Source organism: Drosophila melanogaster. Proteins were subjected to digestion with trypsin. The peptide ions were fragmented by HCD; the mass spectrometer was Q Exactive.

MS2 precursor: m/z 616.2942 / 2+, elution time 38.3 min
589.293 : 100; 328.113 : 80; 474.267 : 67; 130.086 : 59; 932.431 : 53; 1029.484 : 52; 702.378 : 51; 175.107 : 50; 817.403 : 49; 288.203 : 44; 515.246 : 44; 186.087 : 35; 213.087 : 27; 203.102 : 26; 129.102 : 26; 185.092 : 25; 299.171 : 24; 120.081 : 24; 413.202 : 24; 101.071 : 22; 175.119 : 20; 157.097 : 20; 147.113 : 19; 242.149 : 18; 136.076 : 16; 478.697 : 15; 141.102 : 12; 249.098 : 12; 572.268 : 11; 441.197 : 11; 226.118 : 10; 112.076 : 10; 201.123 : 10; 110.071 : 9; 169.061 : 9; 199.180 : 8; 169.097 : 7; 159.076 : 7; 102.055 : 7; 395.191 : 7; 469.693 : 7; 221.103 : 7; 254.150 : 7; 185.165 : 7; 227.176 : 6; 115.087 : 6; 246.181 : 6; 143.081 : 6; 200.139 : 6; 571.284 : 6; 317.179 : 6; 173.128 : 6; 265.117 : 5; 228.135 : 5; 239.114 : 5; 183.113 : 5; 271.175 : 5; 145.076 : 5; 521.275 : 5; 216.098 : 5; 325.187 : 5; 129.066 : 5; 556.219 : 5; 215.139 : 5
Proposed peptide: TTPDDIN[Deamidated]GELR, very high
Mods: deamidation on N7
Formula: C50H82N14O22
Calculated monoisotopic mass: 1230.5728 Da
Error: +0.8 ppm
Explained intensity: 58%
Bonds covered: 8 of 10
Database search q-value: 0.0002
Measured neutral mass: 1230.574 Da
Order not fixed by the main ion series: G8-E9
Marked peaks: Imm-E (102.055), a_2+ (175.107), y_1+ (175.119), b_2-H2O+ (185.092), b_2+ (203.102), int PD (213.087), y_2-NH3+ (271.175), y_2+ (288.203), int PDD (328.113), int PDDI (441.197), y_4+ (474.267), y_9++ (515.246), y_5-H2O+ (571.284), y_5-NH3+ (572.268), y_5+ (589.293), y_6+ (702.378), y_7+ (817.403), y_8+ (932.431), y_9+ (1029.484)